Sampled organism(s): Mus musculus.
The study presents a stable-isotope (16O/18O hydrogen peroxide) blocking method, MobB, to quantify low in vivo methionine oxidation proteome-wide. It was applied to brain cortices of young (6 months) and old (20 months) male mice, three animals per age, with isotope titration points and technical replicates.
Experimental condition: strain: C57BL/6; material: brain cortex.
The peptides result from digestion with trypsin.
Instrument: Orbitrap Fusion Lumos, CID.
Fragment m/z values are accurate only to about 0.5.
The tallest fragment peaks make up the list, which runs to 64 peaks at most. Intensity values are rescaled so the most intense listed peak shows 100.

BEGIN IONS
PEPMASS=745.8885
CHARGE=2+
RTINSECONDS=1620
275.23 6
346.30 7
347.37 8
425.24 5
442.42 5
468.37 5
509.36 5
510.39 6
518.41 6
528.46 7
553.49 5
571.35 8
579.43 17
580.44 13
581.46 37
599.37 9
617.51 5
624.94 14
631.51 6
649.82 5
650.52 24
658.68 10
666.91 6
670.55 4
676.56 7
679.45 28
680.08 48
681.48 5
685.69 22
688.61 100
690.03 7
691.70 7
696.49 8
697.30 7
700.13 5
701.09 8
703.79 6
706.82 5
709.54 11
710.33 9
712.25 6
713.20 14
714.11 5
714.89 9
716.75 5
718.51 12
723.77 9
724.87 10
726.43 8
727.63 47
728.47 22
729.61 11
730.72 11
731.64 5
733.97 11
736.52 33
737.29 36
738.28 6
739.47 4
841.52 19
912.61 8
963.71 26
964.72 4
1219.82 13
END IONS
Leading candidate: DQQRPSEAPPIPR (confident, 99%)
Calculated monoisotopic mass: 1489.7637 Da
Share of listed intensity explained: 32%
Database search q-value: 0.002
Protein match: Ras and Rab interactor 1 (Rin1, Q921Q7)
Measured neutral mass: 1489.762 Da
Order not shown by the fragments: Q2-R4, P5-S6, P9-I11, P12-R13
Labelled peaks: 688.61 y12^2+, 737.29 p-H2O^2+, 963.71 y9, 650.52 y6, 841.52 b7, 579.43 y5, 1219.82 b11, 912.61 b8, 528.46 b4, 712.25 b6, 510.39 b4-H2O, 964.72 y9 M+1